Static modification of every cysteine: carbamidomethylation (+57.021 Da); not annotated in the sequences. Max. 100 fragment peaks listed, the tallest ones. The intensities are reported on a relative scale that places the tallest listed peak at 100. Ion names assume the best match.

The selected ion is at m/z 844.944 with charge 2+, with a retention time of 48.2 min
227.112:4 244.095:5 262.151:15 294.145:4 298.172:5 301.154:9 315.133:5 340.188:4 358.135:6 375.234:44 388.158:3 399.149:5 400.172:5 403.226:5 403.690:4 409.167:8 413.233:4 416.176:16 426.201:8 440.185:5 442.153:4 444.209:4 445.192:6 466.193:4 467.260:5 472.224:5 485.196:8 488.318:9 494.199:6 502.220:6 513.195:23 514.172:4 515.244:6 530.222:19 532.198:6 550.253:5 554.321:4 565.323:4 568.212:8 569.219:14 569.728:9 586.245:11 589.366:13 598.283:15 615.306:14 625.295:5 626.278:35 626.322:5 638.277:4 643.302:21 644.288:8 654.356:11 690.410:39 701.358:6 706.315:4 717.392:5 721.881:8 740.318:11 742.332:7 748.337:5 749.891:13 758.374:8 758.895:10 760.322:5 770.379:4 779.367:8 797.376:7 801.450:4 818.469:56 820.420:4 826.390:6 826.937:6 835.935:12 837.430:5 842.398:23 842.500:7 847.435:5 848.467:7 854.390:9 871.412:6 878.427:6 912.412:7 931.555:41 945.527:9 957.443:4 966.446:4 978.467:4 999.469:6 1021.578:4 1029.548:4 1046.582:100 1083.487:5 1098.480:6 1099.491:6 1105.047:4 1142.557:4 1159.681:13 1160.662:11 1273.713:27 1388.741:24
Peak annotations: 1046.582 (y9), 818.469 (y7), 375.234 (y3), 931.555 (y8), 690.410 (y6), 626.278 (b6-NH3), 1273.713 (y11), 1388.741 (y12), 513.195 (b5-NH3), 643.302 (b6), 530.222 (b5), 416.176 (b4), 262.151 (y2), 615.306 (a6), 749.891 (y13-H2O^2), 589.366 (y5), 1159.681 (y10), 835.935 (precursor-H2O^2), 740.318 (b7-H2O), 758.895 (y13^2), 488.318 (y4), 301.154 (b3), 854.390 (b8-NH3), 358.135 (internal QDN), 871.412 (b8), 999.469 (b9), 399.149 (b4-NH3), 1083.487 (b10-NH3), 625.295 (b6-H2O), 1029.548 (y9-NH3), 801.450 (y7-NH3)
Matches:
1) TAQDNIDLQTTILSR	0.99
Modified residues: none; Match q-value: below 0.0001; Order not fixed by the main ion series: T1-A2, S14-R15

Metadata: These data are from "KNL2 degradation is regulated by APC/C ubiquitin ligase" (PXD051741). Species of origin: Arabidopsis thaliana. The sample: extract: IgG bead affinity purification, in-gel tryptic digest. enzyme=trypsin. Instrument for these spectra: maXis.